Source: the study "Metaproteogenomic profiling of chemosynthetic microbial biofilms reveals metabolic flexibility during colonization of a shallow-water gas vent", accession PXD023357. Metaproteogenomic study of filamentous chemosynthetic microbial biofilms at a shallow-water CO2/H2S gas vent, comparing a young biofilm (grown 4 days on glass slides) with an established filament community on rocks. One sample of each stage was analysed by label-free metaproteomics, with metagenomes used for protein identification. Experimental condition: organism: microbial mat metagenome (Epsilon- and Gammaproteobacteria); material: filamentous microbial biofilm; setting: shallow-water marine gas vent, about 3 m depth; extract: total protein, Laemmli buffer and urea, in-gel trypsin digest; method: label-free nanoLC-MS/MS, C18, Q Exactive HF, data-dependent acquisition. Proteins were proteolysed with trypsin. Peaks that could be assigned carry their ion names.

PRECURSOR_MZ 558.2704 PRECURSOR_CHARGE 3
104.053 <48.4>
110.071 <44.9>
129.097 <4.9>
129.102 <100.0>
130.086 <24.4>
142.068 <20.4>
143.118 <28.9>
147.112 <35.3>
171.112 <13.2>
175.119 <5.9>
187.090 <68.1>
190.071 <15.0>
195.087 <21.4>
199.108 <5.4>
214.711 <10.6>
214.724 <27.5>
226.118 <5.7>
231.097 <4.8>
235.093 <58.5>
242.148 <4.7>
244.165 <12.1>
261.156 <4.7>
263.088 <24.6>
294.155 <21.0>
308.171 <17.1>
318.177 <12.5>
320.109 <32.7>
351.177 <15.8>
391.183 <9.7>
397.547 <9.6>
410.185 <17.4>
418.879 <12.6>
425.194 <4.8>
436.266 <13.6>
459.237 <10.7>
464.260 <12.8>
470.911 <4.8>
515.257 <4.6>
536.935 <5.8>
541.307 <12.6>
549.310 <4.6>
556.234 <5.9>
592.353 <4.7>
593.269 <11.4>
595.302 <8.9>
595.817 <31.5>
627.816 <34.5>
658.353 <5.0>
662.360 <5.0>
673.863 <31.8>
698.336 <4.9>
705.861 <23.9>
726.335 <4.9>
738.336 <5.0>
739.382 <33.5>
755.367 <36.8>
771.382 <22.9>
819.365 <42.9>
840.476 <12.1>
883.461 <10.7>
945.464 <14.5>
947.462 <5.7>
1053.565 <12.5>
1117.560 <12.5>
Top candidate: unidentified
Measured neutral mass: 1671.789 Da